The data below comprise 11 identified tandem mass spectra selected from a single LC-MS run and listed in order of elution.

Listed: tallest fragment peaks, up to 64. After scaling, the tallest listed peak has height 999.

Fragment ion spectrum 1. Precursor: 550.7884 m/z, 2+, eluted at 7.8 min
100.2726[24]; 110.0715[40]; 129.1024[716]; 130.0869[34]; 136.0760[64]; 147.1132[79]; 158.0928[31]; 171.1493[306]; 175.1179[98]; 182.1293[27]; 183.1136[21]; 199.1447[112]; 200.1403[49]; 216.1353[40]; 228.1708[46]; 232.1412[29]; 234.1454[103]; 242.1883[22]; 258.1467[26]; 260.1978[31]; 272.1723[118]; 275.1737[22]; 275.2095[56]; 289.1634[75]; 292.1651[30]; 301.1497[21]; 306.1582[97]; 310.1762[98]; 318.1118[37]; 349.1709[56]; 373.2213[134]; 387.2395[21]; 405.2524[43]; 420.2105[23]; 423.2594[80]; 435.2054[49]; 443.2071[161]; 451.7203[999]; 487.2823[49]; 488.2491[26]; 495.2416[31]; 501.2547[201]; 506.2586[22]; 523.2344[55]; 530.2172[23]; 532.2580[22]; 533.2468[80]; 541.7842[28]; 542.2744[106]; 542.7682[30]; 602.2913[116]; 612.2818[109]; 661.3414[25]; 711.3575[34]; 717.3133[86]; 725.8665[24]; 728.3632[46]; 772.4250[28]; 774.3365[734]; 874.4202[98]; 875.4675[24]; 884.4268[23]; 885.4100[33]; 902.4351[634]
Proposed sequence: VVKGDNDTPR, probability 0.99
Ion assignments: 451.7203 y8++ | 774.3365 y7 | 902.4351 y8 | 171.1493 a2 | 501.2547 y9++ | 443.2071 y8-NH3++ | 373.2213 y3 | 272.1723 y2 | 602.2913 y5 | 199.1447 b2 | 542.2744 p-NH3++ | 175.1179 y1 | 717.3133 y6 | 228.1708 VK internal | 728.3632 b7 | 885.4100 y8-NH3 | 158.0928 y1-NH3 | 541.7842 p-H2O++ | 488.2491 y4 | 884.4268 y8-H2O | 301.1497 KGD internal

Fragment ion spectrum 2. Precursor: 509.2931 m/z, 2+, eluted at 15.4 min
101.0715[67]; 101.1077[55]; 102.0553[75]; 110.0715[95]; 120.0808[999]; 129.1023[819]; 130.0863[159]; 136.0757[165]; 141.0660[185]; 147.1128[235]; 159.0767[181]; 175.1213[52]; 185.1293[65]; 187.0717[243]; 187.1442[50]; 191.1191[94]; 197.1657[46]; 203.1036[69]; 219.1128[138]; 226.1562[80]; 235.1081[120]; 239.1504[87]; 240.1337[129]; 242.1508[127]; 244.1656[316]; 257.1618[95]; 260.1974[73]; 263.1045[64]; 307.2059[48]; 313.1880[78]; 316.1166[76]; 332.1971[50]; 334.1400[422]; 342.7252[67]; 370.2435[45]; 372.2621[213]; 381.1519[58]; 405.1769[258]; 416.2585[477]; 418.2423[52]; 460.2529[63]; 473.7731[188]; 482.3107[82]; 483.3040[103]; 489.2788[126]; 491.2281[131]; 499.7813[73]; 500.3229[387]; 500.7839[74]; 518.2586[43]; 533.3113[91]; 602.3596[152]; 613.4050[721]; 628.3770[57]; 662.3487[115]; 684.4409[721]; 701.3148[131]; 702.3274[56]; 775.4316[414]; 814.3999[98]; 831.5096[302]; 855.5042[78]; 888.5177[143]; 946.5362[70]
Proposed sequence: ADFAIQKPK, probability 0.99
Ion assignments: 120.0808 imm F | 129.1023 y1-H2O | 613.4050 y5 | 684.4409 y6 | 416.2585 y7++ | 334.1400 b3 | 500.3229 y4 | 244.1656 y2 | 831.5096 y7 | 405.1769 b4 | 187.0717 b2 | 147.1128 y1 | 372.2621 y3 | 473.7731 y8++ | 159.0767 a2 | 130.0863 y1-NH3 | 219.1128 FA internal | 242.1508 y4-NH3++ | 235.1081 DF-CO internal | 257.1618 QK internal | 191.1191 FA-CO internal | 482.3107 y4-H2O | 226.1562 y2-H2O | 313.1880 AIQ internal | 946.5362 y8 | 342.7252 y6++ | 101.0715 imm Q | 185.1293 AI internal | 263.1045 DF internal | 460.2529 FAIQ internal | 101.1077 imm K | 332.1971 FAI internal | 307.2059 y5++ | 370.2435 IQK internal | 518.2586 b5

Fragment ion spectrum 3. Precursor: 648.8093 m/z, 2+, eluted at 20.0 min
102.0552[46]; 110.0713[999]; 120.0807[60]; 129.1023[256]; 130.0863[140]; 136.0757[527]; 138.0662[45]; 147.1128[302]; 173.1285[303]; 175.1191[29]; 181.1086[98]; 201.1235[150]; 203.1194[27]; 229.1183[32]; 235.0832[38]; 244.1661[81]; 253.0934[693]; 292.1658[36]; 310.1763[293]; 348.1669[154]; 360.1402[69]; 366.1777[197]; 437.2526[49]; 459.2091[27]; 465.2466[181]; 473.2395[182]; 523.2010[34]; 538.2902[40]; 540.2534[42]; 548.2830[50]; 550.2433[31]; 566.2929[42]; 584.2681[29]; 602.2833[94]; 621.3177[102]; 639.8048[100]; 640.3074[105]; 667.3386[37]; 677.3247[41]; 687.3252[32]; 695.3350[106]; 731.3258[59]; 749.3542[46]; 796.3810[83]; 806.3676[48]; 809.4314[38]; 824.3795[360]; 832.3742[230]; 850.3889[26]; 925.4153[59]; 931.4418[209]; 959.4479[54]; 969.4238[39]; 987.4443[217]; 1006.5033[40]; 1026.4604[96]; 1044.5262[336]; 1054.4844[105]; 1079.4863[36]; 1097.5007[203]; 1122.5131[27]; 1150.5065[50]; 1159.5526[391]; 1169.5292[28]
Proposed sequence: HDLVTEEYYK, probability 0.99
Ion assignments: 110.0713 imm H | 253.0934 b2 | 136.0757 imm Y | 1159.5526 y9 | 824.3795 b7 | 1044.5262 y8 | 173.1285 VT-CO internal | 147.1128 y1 | 310.1763 y2 | 129.1023 y1-H2O | 832.3742 y6 | 987.4443 b8 | 931.4418 y7 | 366.1777 b3 | 473.2395 y3 | 465.2466 b4 | 201.1235 VT internal | 130.0863 y1-NH3 | 695.3350 b6 | 640.3074 p-H2O++ isotope | 639.8048 p-H2O++ | 602.2833 y4 | 796.3810 a7 | 360.1402 TEE internal | 731.3258 y5 | 959.4479 a8 | 548.2830 b5-H2O | 1150.5065 b9 | 437.2526 a4 | 806.3676 b7-H2O | 102.0552 imm E | 566.2929 b5 | 677.3247 b6-H2O | 969.4238 b8-H2O | 235.0832 b2-H2O | 667.3386 a6 | 292.1658 y2-H2O | 523.2010 TEEY internal | 229.1183 DL internal | 584.2681 y4-H2O | 1122.5131 a9 | 459.2091 VTEE internal

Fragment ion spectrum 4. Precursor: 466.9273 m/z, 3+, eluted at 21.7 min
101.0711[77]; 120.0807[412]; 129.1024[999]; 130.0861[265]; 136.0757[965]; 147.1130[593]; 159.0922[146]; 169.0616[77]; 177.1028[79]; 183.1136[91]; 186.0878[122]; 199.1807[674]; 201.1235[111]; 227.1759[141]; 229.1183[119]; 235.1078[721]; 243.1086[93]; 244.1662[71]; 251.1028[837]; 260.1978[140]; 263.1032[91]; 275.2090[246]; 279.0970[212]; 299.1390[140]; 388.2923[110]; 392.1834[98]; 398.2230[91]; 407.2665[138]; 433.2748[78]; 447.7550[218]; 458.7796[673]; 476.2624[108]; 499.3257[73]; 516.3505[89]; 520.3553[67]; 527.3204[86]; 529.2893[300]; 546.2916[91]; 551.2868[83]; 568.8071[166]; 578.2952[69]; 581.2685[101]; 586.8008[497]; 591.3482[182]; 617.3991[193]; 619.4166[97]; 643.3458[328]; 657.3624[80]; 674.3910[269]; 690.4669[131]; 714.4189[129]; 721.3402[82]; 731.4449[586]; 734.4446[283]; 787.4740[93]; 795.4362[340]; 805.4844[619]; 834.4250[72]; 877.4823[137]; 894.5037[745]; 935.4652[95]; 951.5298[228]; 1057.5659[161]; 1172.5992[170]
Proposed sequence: ILDYYNTQIKK, probability 0.99
Ion assignments: 129.1024 y1-H2O | 136.0757 imm Y | 251.1028 DY-CO internal | 894.5037 y7 | 199.1807 a2 | 147.1130 y1 | 731.4449 y6 | 586.8008 y9++ | 643.3458 y10++ | 529.2893 y8++ | 130.0861 y1-NH3 | 275.2090 y2 | 447.7550 y7++ | 279.0970 DY internal | 617.3991 y5 | 1172.5992 y9 | 1057.5659 y8 | 227.1759 b2 | 877.4823 y7-NH3 | 714.4189 y6-NH3 | 229.1183 LD internal | 201.1235 LD-CO internal | 388.2923 y3 | 392.1834 LDY internal | 516.3505 y4 | 101.0711 imm Q | 499.3257 y4-NH3 | 578.2952 y9-NH3++
Another precursor seems to contribute: KADVIFIK, charge 2, m/z 467.29; its peaks: 260.1978 y2 | 407.2665 y3 | 527.3204 b5 | 619.4166 y5 | 674.3910 b6 | 734.4446 y6 | 787.4740 b7 | 805.4844 y7

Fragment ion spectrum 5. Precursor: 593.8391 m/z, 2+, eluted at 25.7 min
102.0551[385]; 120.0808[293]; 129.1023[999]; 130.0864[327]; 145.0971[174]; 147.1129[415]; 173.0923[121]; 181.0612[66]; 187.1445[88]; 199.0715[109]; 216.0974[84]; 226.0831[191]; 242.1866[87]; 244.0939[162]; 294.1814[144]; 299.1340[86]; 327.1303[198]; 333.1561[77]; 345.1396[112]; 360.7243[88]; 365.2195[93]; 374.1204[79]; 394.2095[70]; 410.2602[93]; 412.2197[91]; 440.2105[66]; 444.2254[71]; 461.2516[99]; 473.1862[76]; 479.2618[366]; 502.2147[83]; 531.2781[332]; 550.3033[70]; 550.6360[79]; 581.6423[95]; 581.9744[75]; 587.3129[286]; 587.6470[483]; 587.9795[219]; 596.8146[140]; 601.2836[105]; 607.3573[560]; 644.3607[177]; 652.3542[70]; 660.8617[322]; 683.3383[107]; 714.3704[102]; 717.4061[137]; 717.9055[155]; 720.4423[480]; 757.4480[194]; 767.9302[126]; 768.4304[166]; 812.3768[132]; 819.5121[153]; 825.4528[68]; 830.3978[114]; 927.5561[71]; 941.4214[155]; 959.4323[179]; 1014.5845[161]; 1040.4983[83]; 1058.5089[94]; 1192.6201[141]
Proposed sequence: TASGLIIPDTAK, probability 0.99
Ion assignments: 129.1023 y1-H2O | 147.1129 y1 | 531.2781 y5 | 130.0864 y1-NH3 | 757.4480 y7 | 644.3607 y6 | 145.0971 a2 | 1014.5845 y10 | 173.0923 b2 | 412.2197 b5-H2O | 299.1340 b4-H2O | 927.5561 y9
Another precursor seems to contribute: ENTLKDEEVIKNAFK, charge 3, m/z 593.32; its peaks: 244.0939 b2 | 294.1814 y2 | 345.1396 b3 | 365.2195 y3 | 479.2618 y4 | 607.3573 y5 | 720.4423 y6 | 819.5121 y7 | 959.4323 b8 | 1058.5089 b9 | 1192.6201 y10

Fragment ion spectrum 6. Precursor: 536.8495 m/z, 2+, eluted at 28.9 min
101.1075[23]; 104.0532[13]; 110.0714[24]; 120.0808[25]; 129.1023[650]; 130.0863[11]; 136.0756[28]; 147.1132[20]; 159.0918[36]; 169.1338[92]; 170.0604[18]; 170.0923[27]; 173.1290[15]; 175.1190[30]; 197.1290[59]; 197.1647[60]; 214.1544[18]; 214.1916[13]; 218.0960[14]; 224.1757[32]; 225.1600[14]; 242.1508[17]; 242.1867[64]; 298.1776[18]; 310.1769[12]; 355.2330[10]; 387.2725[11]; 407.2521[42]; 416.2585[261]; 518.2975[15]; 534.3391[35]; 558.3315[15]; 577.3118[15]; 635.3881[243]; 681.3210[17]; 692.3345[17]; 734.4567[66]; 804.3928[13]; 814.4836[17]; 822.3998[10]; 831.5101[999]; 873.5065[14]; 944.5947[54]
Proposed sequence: KIPVTFLVR, probability 0.99
Ion assignments: 831.5101 y7 | 416.2585 y7++ | 635.3881 y5 | 169.1338 PV-CO internal | 734.4567 y6 | 242.1867 b2 | 197.1290 PV internal | 944.5947 y8 | 407.2521 y7-H2O++ | 534.3391 y4 | 224.1757 b2-H2O | 175.1190 y1 | 120.0808 imm F | 101.1075 a1 | 298.1776 PVT internal | 814.4836 y7-NH3 | 558.3315 PVTFL internal | 225.1600 b2-NH3 | 214.1916 a2 | 387.2725 y3

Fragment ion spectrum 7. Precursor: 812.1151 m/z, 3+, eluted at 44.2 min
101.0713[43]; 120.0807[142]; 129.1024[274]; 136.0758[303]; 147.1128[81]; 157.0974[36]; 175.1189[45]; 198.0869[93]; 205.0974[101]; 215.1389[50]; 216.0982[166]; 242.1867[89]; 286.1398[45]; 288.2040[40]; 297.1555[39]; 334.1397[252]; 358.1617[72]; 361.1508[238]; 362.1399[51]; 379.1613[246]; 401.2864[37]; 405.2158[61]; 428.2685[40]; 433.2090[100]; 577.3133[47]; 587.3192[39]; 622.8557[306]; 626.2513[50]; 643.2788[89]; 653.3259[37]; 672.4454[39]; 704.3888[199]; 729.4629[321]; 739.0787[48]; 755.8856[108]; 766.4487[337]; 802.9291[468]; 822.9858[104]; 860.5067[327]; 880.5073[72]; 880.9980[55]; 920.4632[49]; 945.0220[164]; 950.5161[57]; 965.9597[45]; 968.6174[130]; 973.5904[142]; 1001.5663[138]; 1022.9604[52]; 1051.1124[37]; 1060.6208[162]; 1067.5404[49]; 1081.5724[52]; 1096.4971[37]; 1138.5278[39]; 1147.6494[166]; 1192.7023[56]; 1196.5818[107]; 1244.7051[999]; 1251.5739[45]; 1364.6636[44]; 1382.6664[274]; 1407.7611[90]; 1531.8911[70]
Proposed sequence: FGEVIEDIPELSHPISVVNLVK, probability 0.90
Ion assignments: 766.4487 y14++ | 129.1024 y1-H2O | 334.1397 b3 | 945.0220 y17++ | 120.0807 imm F | 1001.5663 y18++ | 968.6174 y9 | 822.9858 y15++ | 205.0974 b2 | 433.2090 b4 | 147.1128 y1 | 880.5073 y16++ | 358.1617 IED internal | 1531.8911 y14 | 405.2158 a4 | 1192.7023 y11 | 286.1398 GEV internal | 1051.1124 y19++
Another precursor seems to contribute: QSYPSSLMGSLALLR, charge 2, m/z 811.93; its peaks: 175.1189 y1 | 216.0982 b2 | 288.2040 y2 | 379.1613 b3 | 401.2864 y3 | 672.4454 y6 | 729.4629 y7 | 860.5067 y8 | 973.5904 y9 | 1060.6208 y10 | 1147.6494 y11 | 1244.7051 y12 | 1407.7611 y13

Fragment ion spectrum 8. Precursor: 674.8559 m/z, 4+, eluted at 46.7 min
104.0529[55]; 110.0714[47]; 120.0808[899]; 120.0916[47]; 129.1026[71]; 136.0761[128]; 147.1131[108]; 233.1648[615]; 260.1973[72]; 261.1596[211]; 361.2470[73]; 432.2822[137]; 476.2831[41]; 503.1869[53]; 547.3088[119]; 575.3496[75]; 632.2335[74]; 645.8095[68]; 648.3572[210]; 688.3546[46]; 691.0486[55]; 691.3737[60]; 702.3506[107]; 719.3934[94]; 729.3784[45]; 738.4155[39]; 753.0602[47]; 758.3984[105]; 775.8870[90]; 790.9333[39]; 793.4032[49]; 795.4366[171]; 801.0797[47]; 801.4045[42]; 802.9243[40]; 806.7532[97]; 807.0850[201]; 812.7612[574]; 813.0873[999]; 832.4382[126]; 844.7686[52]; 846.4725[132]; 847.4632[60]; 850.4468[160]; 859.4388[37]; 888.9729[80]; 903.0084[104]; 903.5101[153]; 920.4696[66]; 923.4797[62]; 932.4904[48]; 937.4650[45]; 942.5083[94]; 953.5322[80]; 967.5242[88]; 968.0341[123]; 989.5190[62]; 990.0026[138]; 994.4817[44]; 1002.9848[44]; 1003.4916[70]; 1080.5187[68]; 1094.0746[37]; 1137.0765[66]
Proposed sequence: FLYSDHEIFLRELISNATDATLK, probability 0.99
Ion assignments: 120.0808 imm F | 233.1648 a2 | 812.7612 y21+++ | 261.1596 b2 | 648.3572 y6 | 850.4468 y22+++ | 903.5101 y16++ isotope | 432.2822 y4 | 846.4725 y15++ | 136.0761 imm Y | 832.4382 b13++ | 968.0341 y17++ isotope | 547.3088 y5 | 147.1131 y1 | 702.3506 b11-H2O++ | 758.3984 y20+++ | 903.0084 y16++ | 719.3934 y7 | 775.8870 b12++ | 967.5242 y17++ | 888.9729 b14++ | 361.2470 y3 | 260.1973 y2 | 129.1026 y1-H2O | 920.4696 y9 | 923.4797 b15-H2O++ | 989.5190 b16++ | 691.0486 y18+++ | 503.1869 YSDH internal | 932.4904 b15++ | 110.0714 imm H | 729.3784 y19+++

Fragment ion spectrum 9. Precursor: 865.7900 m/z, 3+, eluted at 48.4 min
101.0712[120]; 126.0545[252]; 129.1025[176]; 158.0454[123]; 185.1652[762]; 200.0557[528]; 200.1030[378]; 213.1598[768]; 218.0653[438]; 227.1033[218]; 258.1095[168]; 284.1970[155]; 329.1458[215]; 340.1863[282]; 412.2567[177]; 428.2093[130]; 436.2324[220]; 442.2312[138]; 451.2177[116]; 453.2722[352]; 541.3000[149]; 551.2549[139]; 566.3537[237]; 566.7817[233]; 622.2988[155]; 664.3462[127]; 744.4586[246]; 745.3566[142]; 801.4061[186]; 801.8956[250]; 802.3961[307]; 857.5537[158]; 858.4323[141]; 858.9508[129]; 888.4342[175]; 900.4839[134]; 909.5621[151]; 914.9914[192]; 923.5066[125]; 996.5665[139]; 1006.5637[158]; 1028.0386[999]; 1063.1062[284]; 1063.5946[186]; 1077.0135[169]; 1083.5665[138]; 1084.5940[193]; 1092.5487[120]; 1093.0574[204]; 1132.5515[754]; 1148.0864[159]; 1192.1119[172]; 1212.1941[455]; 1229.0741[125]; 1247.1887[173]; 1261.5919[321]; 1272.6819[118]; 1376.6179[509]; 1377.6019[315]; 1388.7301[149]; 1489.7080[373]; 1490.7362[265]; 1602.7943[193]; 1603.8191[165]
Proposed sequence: VLAQEPELLLLDEPFSHIDNFR, probability 0.99
Ion assignments: 1028.0386 y17++ | 213.1598 b2 | 185.1652 a2 | 1132.5515 y9 | 1376.6179 y11 | 200.1030 AQ internal | 1489.7080 y12 | 453.2722 PELL internal | 1261.5919 y10 | 802.3961 y13++ isotope | 340.1863 PEL internal | 801.8956 y13++ | 566.3537 PELLL internal | 566.7817 y9++ | 436.2324 y3 | 227.1033 EP internal | 329.1458 AQE internal | 1093.0574 y18++ isotope | 1602.7943 y13 | 914.9914 y15++ | 801.4061 y6 | 412.2567 b4 | 888.4342 y7 | 1192.1119 y20++ | 258.1095 QE internal | 1148.0864 y19-NH3++ | 622.2988 y10-H2O++ | 284.1970 b3 | 541.3000 b5 | 745.3566 y12++ | 858.4323 y14++ | 551.2549 y4 | 1083.5665 y18-H2O++ | 442.2312 LAQE internal | 664.3462 y5 | 101.0712 imm Q | 1092.5487 y18++

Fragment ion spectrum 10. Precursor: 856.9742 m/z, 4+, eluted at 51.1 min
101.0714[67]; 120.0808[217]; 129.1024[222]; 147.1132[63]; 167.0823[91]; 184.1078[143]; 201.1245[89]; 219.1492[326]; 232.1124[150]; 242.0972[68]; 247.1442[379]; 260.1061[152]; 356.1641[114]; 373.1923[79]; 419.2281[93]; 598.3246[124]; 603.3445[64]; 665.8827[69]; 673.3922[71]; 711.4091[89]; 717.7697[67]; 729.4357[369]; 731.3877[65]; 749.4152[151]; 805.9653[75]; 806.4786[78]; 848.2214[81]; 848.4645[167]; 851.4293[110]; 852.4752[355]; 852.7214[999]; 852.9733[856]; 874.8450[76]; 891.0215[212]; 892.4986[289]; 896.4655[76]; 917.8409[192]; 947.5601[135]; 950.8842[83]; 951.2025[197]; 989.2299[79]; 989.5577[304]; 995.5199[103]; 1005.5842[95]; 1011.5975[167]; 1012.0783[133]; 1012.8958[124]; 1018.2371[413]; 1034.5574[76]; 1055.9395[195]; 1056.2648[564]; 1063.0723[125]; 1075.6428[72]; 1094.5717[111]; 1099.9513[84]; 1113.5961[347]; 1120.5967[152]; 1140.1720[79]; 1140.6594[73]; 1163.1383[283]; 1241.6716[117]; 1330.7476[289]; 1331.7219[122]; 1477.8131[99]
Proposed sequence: QMISDVETELEKQLAVLPRVEIATQAIANSK, probability 0.90
Ion assignments: 852.7214 p-NH3++++ | 852.9733 p-NH3++++ isotope | 1056.2648 y29+++ isotope | 1018.2371 y28+++ | 852.4752 p-H2O++++ | 129.1024 y1-H2O | 891.0215 y17++ | 1055.9395 y29+++ | 917.8409 y25+++ | 1011.5975 y19++ | 260.1061 b2 | 749.4152 y14++ | 232.1124 a2 | 947.5601 y18++ | 356.1641 b3-NH3 | 419.2281 y4 | 950.8842 y26+++ | 989.2299 y27+++ | 1140.1720 y21++ | 373.1923 b3 | 874.8450 y24+++ | 805.9653 y15++ | 1075.6428 y20++ | 242.0972 b2-H2O | 101.0714 a1 | 603.3445 y6 | 147.1132 y1

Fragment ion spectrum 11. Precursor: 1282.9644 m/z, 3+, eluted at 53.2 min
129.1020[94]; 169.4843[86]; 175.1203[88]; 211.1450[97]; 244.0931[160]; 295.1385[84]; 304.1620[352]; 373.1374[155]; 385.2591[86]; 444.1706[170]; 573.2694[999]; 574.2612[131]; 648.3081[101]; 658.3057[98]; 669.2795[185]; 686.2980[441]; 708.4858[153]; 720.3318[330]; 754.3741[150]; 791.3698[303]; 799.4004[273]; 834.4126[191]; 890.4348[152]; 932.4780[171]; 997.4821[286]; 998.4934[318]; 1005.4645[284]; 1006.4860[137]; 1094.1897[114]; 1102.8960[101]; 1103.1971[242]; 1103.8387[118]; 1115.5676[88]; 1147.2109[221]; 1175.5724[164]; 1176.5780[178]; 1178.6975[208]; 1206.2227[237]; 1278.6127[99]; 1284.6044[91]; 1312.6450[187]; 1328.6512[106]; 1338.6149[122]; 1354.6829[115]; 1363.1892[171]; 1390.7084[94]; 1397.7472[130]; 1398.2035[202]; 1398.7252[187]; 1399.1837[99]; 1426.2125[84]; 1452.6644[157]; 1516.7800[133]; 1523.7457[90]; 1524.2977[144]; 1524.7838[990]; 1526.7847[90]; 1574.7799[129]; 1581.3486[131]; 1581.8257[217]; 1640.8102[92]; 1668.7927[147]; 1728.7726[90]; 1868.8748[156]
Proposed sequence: GWKEFSVYPLFSPQSLIAEGSANYGIDVAFPGDER, probability 0.90
Ion assignments: 573.2694 y5 | 304.1620 y2 | 720.3318 y6 | 998.4934 b8 isotope | 791.3698 y7 | 997.4821 b8 | 1005.4645 y9 | 834.4126 b7 | 1176.5780 y11 isotope | 1175.5724 y11 | 1452.6644 y13 | 890.4348 y8 | 1338.6149 y12 | 1354.6829 b11 | 648.3081 b5 | 175.1203 y1

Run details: Species listed for the study: Cellulophaga lytica and Pseudosulfitobacter pseudonitzschiae. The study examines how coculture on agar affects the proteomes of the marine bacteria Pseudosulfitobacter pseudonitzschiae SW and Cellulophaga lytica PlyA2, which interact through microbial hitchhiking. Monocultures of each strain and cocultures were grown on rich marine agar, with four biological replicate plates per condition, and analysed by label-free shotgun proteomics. The sample: material: cells from agar colonies; medium: RMAR agar (1.2% agar). The protease here was trypsin. MS instrument: Orbitrap Exploris 480 | fragmentation: HCD.